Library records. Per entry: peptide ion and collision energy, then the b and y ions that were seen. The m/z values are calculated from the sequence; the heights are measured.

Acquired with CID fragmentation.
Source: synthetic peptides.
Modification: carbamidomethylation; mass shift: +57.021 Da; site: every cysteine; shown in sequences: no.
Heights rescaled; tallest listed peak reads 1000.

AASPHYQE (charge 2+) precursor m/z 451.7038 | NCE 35
pk 831.363 34 [y7];
pk 760.326 1000 [y6];
pk 755.347 318 [b7];
pk 673.294 330 [y5];
pk 627.289 23 [b6];
pk 576.241 91 [y4];
pk 464.225 125 [b5];
pk 439.182 261 [y3];
pk 416.185 91 [y7^2+];
pk 380.667 625 [y6^2+];
pk 378.177 57 [b7^2+];
pk 327.166 23 [b4];
pk 230.114 125 [b3];
pk 148.060 159 [y1];
pk 143.081 170 [b2]

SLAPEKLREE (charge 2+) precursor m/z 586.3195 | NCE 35
pk 971.516 90 [y8];
pk 900.479 420 [y7];
pk 895.536 10 [b8];
pk 803.426 50 [y6];
pk 739.435 40 [b7];
pk 674.383 140 [y5];
pk 626.351 20 [b6];
pk 546.288 80 [y4];
pk 542.803 70 [y9^2+];
pk 512.793 70 [b9^2+];
pk 498.256 30 [b5];
pk 486.261 670 [y8^2+];
pk 450.743 1000 [y7^2+];
pk 448.272 20 [b8^2+];
pk 433.204 70 [y3];
pk 402.217 10 [y6^2+];
pk 337.695 10 [y5^2+];
pk 272.160 40 [b3];
pk 201.123 80 [b2]

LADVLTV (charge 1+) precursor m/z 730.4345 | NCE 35
pk 617.350 30 [y6];
pk 613.356 600 [b6];
pk 512.308 1000 [b5];
pk 431.286 20 [y4];
pk 399.224 30 [b4];
pk 300.155 40 [b3]

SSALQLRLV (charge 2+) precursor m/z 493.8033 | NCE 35
pk 869.520 283 [b8];
pk 756.436 717 [b7];
pk 741.498 33 [y6];
pk 628.414 33 [y5];
pk 600.335 267 [b6];
pk 500.355 783 [y4];
pk 487.251 50 [b5];
pk 435.264 1000 [b8^2+];
pk 406.771 50 [y7^2+];
pk 387.271 633 [y3];
pk 378.722 300 [b7^2+];
pk 359.193 17 [b4];
pk 231.170 367 [y2]

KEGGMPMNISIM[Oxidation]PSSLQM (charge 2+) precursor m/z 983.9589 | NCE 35
pk 1709.773 30 [y16];
pk 1689.801 220 [b16];
pk 1595.730 20 [y14];
pk 1576.717 80 [b15];
pk 1489.685 60 [b14];
pk 1464.690 410 [y13];
pk 1402.653 20 [b13];
pk 1367.637 20 [y12];
pk 1305.600 1000 [b12];
pk 1236.596 120 [y11];
pk 1158.565 1000 [b11];
pk 1122.553 100 [y10];
pk 1045.480 130 [b10];
pk 1009.469 380 [y9];
pk 958.448 990 [b9];
pk 922.437 120 [y8];
pk 909.433 540 [b17^2+];
pk 845.364 200 [b8];
pk 809.353 810 [y7];
pk 788.862 30 [b15^2+];
pk 745.346 130 [b14^2+];
pk 731.321 160 [b7];
pk 701.830 30 [b13^2+];
pk 662.318 880 [y6];
pk 653.304 20 [b12^2+];
pk 600.281 30 [b6];
pk 579.786 10 [b11^2+];
pk 565.265 20 [y5];
pk 523.244 20 [b10^2+];
pk 503.228 240 [b5];
pk 478.233 20 [y4];
pk 391.201 30 [y3];
pk 372.188 20 [b4];
pk 278.117 20 [y2]

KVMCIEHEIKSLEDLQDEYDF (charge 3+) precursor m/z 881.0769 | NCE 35
pk 1373.574 21 [y11];
pk 1355.681 21 [b11];
pk 1268.649 21 [b10];
pk 1257.064 128 [y20^2+];
pk 1238.572 447 [b20^2+];
pk 1207.530 85 [y19^2+];
pk 1181.059 1000 [b19^2+];
pk 1173.458 43 [y9];
pk 1142.010 43 [y18^2+];
pk 1140.554 85 [b9];
pk 1099.527 808 [b18^2+];
pk 1044.416 43 [y8];
pk 1035.006 319 [b17^2+];
pk 1027.470 64 [b8];
pk 1005.452 21 [y16^2+];
pk 977.492 532 [b16^2+];
pk 940.931 85 [y15^2+];
pk 929.389 64 [y7];
pk 913.463 362 [b15^2+];
pk 898.427 43 [b7];
pk 872.402 106 [y14^2+];
pk 856.921 255 [b14^2+];
pk 816.305 149 [y6];
pk 807.880 64 [y13^2+];
pk 799.407 319 [b13^2+];
pk 761.368 85 [b6];
pk 751.338 21 [y12^2+];
pk 734.886 255 [b12^2+];
pk 688.246 64 [y5];
pk 678.344 64 [b11^2+];
pk 634.828 85 [b10^2+];
pk 632.326 21 [b5];
pk 573.219 43 [y4];
pk 570.781 64 [b9^2+];
pk 514.239 64 [b8^2+];
pk 449.717 21 [b7^2+];
pk 444.177 85 [y3];
pk 281.113 43 [y2]

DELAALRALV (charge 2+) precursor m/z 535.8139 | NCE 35
pk 955.594 80 [y9];
pk 953.541 210 [b9];
pk 840.457 360 [b8];
pk 826.551 20 [y8];
pk 769.420 30 [b7];
pk 713.467 50 [y7];
pk 642.430 50 [y6];
pk 613.319 40 [b6];
pk 571.393 40 [y5];
pk 500.235 70 [b5];
pk 478.300 880 [y9^2+];
pk 477.274 1000 [b9^2+];
pk 458.309 70 [y4];
pk 429.198 50 [b4];
pk 420.732 70 [b8^2+];
pk 413.779 20 [y8^2+];
pk 385.214 30 [b7^2+];
pk 358.161 60 [b3];
pk 357.237 130 [y7^2+];
pk 302.207 20 [y3];
pk 245.077 20 [b2];
pk 231.170 120 [y2]

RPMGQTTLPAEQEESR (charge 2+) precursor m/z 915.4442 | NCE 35
pk 1673.780 300 [y15];
pk 1655.769 100 [b15];
pk 1576.727 133 [y14];
pk 1568.737 533 [b14];
pk 1445.687 133 [y13];
pk 1439.695 233 [b13];
pk 1310.652 100 [b12];
pk 1260.607 100 [y11];
pk 1182.594 567 [b11];
pk 1159.559 100 [y10];
pk 1058.511 133 [y9];
pk 1053.551 133 [b10];
pk 945.427 400 [y8];
pk 885.461 1000 [b8];
pk 848.374 67 [y7];
pk 837.394 33 [y15^2+];
pk 772.377 100 [b7];
pk 648.295 300 [y5];
pk 630.807 167 [y11^2+];
pk 570.282 67 [b5];
pk 527.279 33 [b10^2+];
pk 520.236 33 [y4];
pk 391.194 100 [y3];
pk 262.151 67 [y2]

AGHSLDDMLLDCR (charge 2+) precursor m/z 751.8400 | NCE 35
pk 1328.561 20 [b12];
pk 1237.555 450 [y10];
pk 1168.530 520 [b11];
pk 1150.523 410 [y9];
pk 1053.503 220 [b10];
pk 1037.439 480 [y8];
pk 940.419 240 [b9];
pk 922.412 350 [y7];
pk 827.335 120 [b8];
pk 807.385 310 [y6];
pk 716.321 100 [y12^2+];
pk 696.295 200 [b7];
pk 687.811 1000 [y11^2+];
pk 676.345 150 [y5];
pk 664.784 10 [b12^2+];
pk 619.281 30 [y10^2+];
pk 584.769 40 [b11^2+];
pk 581.268 160 [b6];
pk 563.261 250 [y4];
pk 466.241 100 [b5];
pk 450.177 170 [y3];
pk 353.157 70 [b4];
pk 335.150 600 [y2];
pk 266.125 80 [b3]

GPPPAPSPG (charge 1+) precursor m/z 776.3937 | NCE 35
pk 719.372 30 [y8];
pk 701.362 10 [b8];
pk 622.320 1000 [y7];
pk 604.309 360 [b7];
pk 525.267 40 [y6];
pk 517.277 30 [b6];
pk 420.224 340 [b5];
pk 357.177 70 [y4];
pk 349.187 10 [b4];
pk 252.134 10 [b3]

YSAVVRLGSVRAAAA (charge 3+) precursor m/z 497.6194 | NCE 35
pk 846.483 10 [b8];
pk 702.389 40 [y8];
pk 701.402 160 [b14^2+];
pk 665.883 60 [b13^2+];
pk 664.394 260 [y14^2+];
pk 645.368 50 [y7];
pk 630.365 20 [b12^2+];
pk 620.878 1000 [y13^2+];
pk 594.846 20 [b11^2+];
pk 585.359 260 [y12^2+];
pk 558.336 20 [y6];
pk 535.825 280 [y11^2+];
pk 486.291 110 [y10^2+];
pk 467.261 20 [b9^2+];
pk 459.267 100 [y5];
pk 423.745 30 [b8^2+];
pk 421.208 50 [b4];
pk 408.240 20 [y9^2+];
pk 395.235 20 [b7^2+];
pk 338.692 10 [b6^2+];
pk 322.140 20 [b3];
pk 251.103 140 [b2]